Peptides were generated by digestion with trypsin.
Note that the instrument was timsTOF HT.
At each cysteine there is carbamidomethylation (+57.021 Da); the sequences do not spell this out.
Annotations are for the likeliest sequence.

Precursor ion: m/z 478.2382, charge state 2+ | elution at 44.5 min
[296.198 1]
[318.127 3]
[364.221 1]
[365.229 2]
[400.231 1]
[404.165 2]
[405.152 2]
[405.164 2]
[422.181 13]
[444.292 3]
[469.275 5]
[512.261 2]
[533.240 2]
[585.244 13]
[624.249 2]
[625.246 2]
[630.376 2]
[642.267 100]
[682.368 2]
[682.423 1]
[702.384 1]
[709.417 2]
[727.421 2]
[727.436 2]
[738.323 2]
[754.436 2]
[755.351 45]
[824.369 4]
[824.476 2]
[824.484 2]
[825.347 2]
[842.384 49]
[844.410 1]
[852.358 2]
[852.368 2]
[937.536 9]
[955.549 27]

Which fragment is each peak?
296.198 -> b3-H2O, 318.127 -> y2-NH3, 405.152 -> y3-NH3, 422.181 -> y3, 585.244 -> y4, 625.246 -> y5-NH3, 642.267 -> y5, 738.323 -> y6-NH3, 755.351 -> y6, 824.369 -> y7-H2O, 842.384 -> y7

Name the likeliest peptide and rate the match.
LSLGYSCR
Confidence: 0.99
Competing matches: -

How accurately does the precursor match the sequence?
The error is +2.7 ppm, given a calculated m/z of 478.2369.

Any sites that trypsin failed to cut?
The peptide contains none.

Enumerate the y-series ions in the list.
y3, y4, y5, y6 and y7.